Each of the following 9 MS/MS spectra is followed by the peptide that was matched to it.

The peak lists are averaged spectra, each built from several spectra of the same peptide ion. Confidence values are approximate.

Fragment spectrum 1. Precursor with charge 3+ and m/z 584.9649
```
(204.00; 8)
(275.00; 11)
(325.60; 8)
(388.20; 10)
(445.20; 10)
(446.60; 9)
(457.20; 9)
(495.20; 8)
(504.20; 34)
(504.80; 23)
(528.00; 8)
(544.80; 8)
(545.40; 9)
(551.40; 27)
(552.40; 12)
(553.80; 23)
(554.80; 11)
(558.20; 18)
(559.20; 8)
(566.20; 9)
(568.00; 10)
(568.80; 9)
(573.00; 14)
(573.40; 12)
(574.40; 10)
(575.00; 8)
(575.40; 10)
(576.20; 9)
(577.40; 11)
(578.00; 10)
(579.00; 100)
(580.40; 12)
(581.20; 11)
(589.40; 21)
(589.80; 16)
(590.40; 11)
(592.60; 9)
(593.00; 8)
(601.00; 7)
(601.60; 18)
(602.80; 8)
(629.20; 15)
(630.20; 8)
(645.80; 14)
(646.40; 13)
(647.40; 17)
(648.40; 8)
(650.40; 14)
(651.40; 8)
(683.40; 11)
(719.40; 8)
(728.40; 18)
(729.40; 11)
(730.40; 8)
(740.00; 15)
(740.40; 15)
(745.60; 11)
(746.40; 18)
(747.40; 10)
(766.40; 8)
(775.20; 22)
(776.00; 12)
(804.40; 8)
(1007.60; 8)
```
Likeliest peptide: EADFLAVDGGQVYIAGK (99%)
Elemental formula: C79H121N19O26 | Residues the ladder does not order: E1-D3, F4-L5, D8-Q11, G16-K17
Fragment assignments: 204.00 = y2; 325.60 = y6²⁺; 388.20 = y4; 445.20 = b4-H2O; 495.20 = y10-H2O²⁺; 504.20 = y10²⁺; 544.80 = y11-H2O²⁺; 551.40 = y5; 553.80 = y11²⁺; 558.20 = b5-H2O; 559.20 = b5-H2O iso1; 579.00 = precursor-H2O³⁺; 589.40 = y12²⁺; 593.00 = b12-H2O²⁺; 647.40 = b6; 648.40 = b6 iso1; 650.40 = y6; 683.40 = b13²⁺; 719.40 = y14²⁺; 728.40 = b7-H2O; 729.40 = b7-H2O iso1; 740.00 = b14²⁺; 746.40 = b7; 747.40 = b7 iso1; 766.40 = b15-H2O²⁺; 1007.60 = y10

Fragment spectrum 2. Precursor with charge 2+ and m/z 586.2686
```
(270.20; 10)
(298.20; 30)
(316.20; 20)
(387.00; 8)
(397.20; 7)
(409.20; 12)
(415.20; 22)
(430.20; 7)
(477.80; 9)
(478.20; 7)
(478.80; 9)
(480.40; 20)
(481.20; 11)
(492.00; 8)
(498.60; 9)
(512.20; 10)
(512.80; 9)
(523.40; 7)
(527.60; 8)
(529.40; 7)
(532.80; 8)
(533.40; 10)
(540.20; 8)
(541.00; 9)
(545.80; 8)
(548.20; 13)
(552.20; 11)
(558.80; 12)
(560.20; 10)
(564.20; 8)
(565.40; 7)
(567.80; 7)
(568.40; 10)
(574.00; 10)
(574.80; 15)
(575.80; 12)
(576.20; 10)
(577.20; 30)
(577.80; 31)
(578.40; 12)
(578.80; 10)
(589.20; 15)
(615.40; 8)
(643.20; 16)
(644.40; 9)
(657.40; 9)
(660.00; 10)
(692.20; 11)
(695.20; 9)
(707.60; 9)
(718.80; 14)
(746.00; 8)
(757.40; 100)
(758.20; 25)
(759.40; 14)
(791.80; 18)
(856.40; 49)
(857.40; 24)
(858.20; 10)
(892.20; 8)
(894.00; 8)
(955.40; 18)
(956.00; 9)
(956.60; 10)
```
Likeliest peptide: DTVVNYAM(ox)DK (99%)
Elemental formula: C49H78N12O19S | Residues the ladder does not order: D1-T2, M8-K10
Fragment assignments: 298.20 = b3-H2O; 316.20 = b3; 397.20 = b4-H2O; 409.20 = y3; 415.20 = b4; 478.20 = y8²⁺; 480.40 = y4; 512.20 = b5-NH3; 529.40 = b5; 577.20 = precursor-H2O²⁺; 643.20 = y5; 692.20 = b6; 757.40 = y6; 856.40 = y7; 857.40 = y7 iso1; 892.20 = b8-H2O; 955.40 = y8

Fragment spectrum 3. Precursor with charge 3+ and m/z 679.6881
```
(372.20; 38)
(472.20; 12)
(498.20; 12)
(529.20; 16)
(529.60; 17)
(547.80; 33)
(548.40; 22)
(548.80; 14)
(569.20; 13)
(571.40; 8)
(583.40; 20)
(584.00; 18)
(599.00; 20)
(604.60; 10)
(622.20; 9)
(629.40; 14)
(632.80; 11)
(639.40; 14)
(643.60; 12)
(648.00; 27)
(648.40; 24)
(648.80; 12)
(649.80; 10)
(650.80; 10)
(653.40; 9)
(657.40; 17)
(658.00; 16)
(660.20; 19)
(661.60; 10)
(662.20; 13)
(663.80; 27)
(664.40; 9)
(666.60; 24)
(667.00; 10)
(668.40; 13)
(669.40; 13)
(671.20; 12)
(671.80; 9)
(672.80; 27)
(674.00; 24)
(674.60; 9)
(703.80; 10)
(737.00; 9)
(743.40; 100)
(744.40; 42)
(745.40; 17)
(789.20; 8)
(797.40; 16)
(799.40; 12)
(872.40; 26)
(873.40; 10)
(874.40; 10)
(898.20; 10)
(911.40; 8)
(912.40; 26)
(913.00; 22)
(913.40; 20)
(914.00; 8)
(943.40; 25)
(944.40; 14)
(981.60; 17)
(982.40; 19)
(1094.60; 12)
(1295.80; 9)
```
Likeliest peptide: IVAVDPEGSILAEPDELNR (90%)
Elemental formula: C88H145N23O32 | Residues the ladder does not order: I1-V2, A3-D5, P6-E7, G8-I10, P14-R19
Fragment assignments: 372.20 = y6²⁺; 498.20 = b5; 547.80 = b11²⁺; 583.40 = b12²⁺; 648.00 = b13²⁺; 657.40 = y12²⁺; 743.40 = y6; 744.40 = y6 iso1; 872.40 = y7; 873.40 = y7 iso1; 913.00 = y17²⁺; 943.40 = y8; 944.40 = y8 iso1; 981.60 = b10; 1094.60 = b11

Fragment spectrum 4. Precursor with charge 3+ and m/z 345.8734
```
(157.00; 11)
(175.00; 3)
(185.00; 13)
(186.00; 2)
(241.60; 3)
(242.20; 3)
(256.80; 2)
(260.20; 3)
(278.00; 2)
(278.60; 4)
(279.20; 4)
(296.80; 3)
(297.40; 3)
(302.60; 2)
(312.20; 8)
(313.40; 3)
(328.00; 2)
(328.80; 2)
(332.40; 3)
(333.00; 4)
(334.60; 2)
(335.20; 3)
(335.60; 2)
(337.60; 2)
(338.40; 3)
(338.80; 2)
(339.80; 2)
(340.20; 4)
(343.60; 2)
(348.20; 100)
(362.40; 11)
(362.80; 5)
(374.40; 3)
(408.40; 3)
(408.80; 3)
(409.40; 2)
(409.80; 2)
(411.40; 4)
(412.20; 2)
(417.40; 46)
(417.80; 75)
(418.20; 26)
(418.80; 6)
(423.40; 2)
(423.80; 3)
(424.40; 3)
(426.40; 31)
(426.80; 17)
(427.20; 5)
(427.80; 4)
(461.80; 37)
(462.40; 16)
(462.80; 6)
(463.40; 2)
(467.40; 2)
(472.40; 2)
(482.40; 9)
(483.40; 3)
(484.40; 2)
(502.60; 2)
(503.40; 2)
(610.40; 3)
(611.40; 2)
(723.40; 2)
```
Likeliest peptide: LAQLQAVHR (99%)
Elemental formula: C45H78N16O12 | Residues the ladder does not order: H8-R9
Fragment assignments: 185.00 = b2; 312.20 = y2; 362.40 = y6²⁺; 411.40 = y3; 426.40 = b4 or y7²⁺; 461.80 = y8²⁺; 482.40 = y4; 483.40 = y4 iso1; 610.40 = y5

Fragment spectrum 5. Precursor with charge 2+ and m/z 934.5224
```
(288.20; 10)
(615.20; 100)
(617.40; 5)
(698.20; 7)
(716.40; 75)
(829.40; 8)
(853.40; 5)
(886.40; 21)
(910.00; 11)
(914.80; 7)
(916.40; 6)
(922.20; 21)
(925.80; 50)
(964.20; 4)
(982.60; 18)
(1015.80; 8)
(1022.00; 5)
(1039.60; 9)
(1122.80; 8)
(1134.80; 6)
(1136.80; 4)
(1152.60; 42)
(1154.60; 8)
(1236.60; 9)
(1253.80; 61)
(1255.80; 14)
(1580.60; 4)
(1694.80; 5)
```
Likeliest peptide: GLTLIEILEGLTPDDIR (90%)
Elemental formula: C83H142N20O28 | Residues the ladder does not order: G1-L8, P13-D15, I16-R17
Fragment assignments: 288.20 = y2; 615.20 = y5; 698.20 = y6-H2O; 716.40 = y6; 829.40 = y7; 853.40 = b8; 886.40 = y8; 925.80 = precursor-H2O²⁺; 982.60 = b9; 1039.60 = b10; 1134.80 = b11-H2O; 1152.60 = b11; 1253.80 = b12; 1580.60 = b15

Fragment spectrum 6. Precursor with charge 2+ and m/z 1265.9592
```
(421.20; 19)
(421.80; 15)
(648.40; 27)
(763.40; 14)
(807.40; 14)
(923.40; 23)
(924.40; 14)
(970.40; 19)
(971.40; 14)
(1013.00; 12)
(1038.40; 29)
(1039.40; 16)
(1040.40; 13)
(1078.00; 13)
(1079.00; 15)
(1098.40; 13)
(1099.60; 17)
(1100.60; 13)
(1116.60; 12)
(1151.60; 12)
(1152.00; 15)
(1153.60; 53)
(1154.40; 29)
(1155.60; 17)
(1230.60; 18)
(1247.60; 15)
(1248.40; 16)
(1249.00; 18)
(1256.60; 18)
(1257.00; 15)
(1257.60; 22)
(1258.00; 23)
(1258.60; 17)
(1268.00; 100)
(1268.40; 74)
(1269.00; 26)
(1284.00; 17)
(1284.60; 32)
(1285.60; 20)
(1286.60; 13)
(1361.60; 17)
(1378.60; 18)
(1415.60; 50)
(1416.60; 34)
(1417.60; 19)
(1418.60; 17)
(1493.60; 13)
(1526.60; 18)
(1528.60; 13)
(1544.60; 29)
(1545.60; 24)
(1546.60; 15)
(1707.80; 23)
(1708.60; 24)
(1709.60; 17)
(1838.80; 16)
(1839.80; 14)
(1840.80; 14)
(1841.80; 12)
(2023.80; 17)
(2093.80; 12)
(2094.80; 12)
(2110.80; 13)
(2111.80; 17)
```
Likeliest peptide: DNFMGQMYEMMDDC(cam)DNIMDR (99%)
Elemental formula: C100H151N27O38S6 | Residues the ladder does not order: D1-N2, G5-Q6, N16-I17, M18-R20
Fragment assignments: 421.20 = y3; 648.40 = y5; 763.40 = y6; 807.40 = b7-NH3; 923.40 = y7; 924.40 = y7 iso1; 970.40 = b8-NH3; 971.40 = b8-NH3 iso1; 1038.40 = y8; 1039.40 = y8 iso1; 1078.00 = y17²⁺; 1098.40 = b9-H2O; 1099.60 = b9-NH3; 1100.60 = b9-NH3 iso1; 1116.60 = b9; 1151.60 = y18²⁺; 1153.60 = y9; 1154.40 = y9 iso1; 1230.60 = b10-NH3; 1247.60 = b10; 1257.00 = precursor-H2O²⁺; 1284.60 = y10; 1285.60 = y10 iso1; 1361.60 = b11-NH3; 1378.60 = b11; 1415.60 = y11; 1416.60 = y11 iso1; 1493.60 = b12; 1526.60 = y12-H2O; 1544.60 = y12; 1545.60 = y12 iso1; 1707.80 = y13; 1838.80 = y14; 1839.80 = y14 iso1; 2023.80 = y16; 2093.80 = b17-NH3; 2094.80 = b17-NH3 iso1; 2110.80 = b17; 2111.80 = b17 iso1

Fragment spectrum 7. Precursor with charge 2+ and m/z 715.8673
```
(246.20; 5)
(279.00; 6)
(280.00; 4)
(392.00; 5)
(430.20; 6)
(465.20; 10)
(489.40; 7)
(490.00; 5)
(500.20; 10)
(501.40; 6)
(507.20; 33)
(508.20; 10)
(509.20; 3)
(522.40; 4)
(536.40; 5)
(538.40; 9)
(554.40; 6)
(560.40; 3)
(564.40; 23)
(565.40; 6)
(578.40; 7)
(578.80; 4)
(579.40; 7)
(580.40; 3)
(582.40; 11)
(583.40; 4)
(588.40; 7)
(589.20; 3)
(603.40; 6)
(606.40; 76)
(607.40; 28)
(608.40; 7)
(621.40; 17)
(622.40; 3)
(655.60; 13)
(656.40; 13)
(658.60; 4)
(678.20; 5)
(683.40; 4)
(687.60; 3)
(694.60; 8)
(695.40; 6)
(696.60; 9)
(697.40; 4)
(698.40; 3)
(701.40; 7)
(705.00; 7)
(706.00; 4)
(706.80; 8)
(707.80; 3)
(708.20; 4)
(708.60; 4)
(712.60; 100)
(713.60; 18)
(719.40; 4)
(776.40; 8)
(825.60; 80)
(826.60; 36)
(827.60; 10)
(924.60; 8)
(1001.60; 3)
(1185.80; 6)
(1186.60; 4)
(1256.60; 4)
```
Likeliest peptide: (ac)-ADYDVIGPQALAR (99%)
Elemental formula: C63H99N17O21 | Residues the ladder does not order: A1-D4, P8-Q9, A10-L11
Fragment assignments: 246.20 = y2; 430.20 = y4; 489.40 = b4-H2O; 507.20 = b4; 508.20 = b4 iso1; 578.40 = a5; 588.40 = b5-H2O; 606.40 = b5; 607.40 = b5 iso1; 655.60 = y6; 701.40 = b6-H2O; 706.80 = precursor-H2O²⁺; 712.60 = y7; 713.60 = y7 iso1; 719.40 = b6; 776.40 = b7; 825.60 = y8; 826.60 = y8 iso1; 924.60 = y9; 1001.60 = b9; 1256.60 = b12

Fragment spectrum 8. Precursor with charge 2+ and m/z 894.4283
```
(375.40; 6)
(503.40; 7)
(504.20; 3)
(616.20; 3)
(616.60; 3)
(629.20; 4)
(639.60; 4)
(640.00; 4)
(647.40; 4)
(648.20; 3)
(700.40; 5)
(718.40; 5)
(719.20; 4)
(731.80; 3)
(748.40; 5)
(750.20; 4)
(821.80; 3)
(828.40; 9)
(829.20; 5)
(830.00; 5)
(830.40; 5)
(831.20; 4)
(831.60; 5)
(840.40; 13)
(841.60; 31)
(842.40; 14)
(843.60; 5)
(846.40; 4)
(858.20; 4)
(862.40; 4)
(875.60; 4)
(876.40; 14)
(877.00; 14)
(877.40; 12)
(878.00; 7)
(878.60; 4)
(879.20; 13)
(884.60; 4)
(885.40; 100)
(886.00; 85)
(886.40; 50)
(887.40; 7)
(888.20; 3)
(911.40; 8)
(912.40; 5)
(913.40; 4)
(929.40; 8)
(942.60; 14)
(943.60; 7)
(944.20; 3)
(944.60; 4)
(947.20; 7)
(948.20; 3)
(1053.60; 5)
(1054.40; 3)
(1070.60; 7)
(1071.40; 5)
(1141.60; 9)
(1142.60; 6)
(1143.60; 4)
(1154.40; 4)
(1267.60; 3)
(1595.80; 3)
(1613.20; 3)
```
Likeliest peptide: EYGC(cam)HAQTPQIQSIR (99%)
Elemental formula: C75H118N24O25S | Residues the ladder does not order: E1-Y2, G3-C4, P9-Q10, S13-R15
Fragment assignments: 375.40 = y3; 503.40 = y4; 616.60 = y5; 629.20 = b5-H2O; 640.00 = y11²⁺; 647.40 = b5; 700.40 = b6-H2O; 718.40 = b6; 748.40 = y13²⁺; 828.40 = b7-H2O; 841.60 = y7; 842.40 = y7 iso1; 846.40 = b7; 885.40 = precursor-H2O²⁺; 929.40 = b8-H2O; 942.60 = y8; 943.60 = y8 iso1; 1053.60 = y9-NH3; 1054.40 = y9-NH3 iso1; 1070.60 = y9; 1071.40 = y9 iso1; 1141.60 = y10; 1142.60 = y10 iso1; 1154.40 = b10-H2O; 1267.60 = b11-H2O; 1595.80 = b14-H2O

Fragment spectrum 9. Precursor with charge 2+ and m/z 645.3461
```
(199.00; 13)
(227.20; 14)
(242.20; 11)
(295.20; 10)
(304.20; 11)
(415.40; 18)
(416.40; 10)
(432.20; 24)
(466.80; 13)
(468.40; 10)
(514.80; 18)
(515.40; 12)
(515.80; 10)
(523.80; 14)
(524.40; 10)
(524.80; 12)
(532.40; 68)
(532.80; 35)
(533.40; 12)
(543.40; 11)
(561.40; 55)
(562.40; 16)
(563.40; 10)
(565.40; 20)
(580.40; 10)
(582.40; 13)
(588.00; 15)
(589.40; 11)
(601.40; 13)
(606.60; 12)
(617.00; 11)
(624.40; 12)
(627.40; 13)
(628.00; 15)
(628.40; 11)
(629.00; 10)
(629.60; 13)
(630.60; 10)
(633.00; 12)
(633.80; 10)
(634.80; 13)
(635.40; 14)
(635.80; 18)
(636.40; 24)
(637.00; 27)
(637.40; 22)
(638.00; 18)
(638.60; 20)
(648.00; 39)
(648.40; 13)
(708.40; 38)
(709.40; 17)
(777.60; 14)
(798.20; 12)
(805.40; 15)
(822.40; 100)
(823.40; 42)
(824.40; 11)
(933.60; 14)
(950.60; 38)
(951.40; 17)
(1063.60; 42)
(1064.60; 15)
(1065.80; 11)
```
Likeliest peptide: LLLQNFEQER (99%)
Elemental formula: C57H92N16O18 | Residues the ladder does not order: E9-R10
Fragment assignments: 227.20 = b2; 304.20 = y2; 432.20 = y3; 468.40 = b4; 532.40 = y8²⁺; 561.40 = y4; 562.40 = y4 iso1; 565.40 = b5-NH3; 582.40 = b5; 636.40 = precursor-H2O²⁺; 708.40 = y5; 709.40 = y5 iso1; 805.40 = y6-NH3; 822.40 = y6; 823.40 = y6 iso1; 950.60 = y7; 951.40 = y7 iso1; 1063.60 = y8; 1064.60 = y8 iso1

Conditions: organism=Danio rerio. Fragmented by CID. Low-resolution MS/MS; allow 0.5 m/z on fragment masses.